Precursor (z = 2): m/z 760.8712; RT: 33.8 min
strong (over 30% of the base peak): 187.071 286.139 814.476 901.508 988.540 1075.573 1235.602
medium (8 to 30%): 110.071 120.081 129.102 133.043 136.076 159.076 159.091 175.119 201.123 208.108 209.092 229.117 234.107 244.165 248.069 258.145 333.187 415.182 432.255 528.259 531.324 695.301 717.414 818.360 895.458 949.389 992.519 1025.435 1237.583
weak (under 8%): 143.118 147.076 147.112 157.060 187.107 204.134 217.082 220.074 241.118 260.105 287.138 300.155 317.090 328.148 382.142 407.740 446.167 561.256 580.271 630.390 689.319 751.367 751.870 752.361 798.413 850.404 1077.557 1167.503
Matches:
1. DAVC[+57.0215]SSSPSVVVSAR (prob. 0.99)
Molecular formula: C61H105N19O24S
Calculated mass: 1519.7301 Da
Explained intensity: 60%
Bond coverage: 11 of 14
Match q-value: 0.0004
Protein: Desmoglein-3 (DSG3, P32926)
Taxon: Homo sapiens
Order not fixed by the main ion series: D1-A2, P8-S9, S13-A14
Annotation:
- y8, 814.476
- y11, 1075.573
- y12, 1235.602
- b2, 187.071
- y10, 988.540
- y9, 901.508
- b3, 286.139
- immonium C(cam), 133.043
- a2, 159.076
- y1, 175.119
- y5, 531.324
- y3, 333.187
- internal-C[+57.0215]S, 248.069
- y4, 432.255
- a3, 258.145
- prec-H2O 2+, 751.870
- internal-C[+57.0215]S-CO, 220.074
- y8 2+, 407.740
- b4, 446.167
- internal-VC[+57.0215], 260.105
- prec-NH3 2+, 752.361
- y6, 630.390
- internal-SV, 187.107

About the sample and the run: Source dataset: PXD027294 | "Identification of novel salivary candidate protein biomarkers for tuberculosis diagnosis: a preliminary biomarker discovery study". Species: Homo sapiens. Conditions of this sample: material: saliva. The enzyme used for digestion was trypsin. Tandem mass spectra were obtained on Q Exactive by means of HCD fragmentation.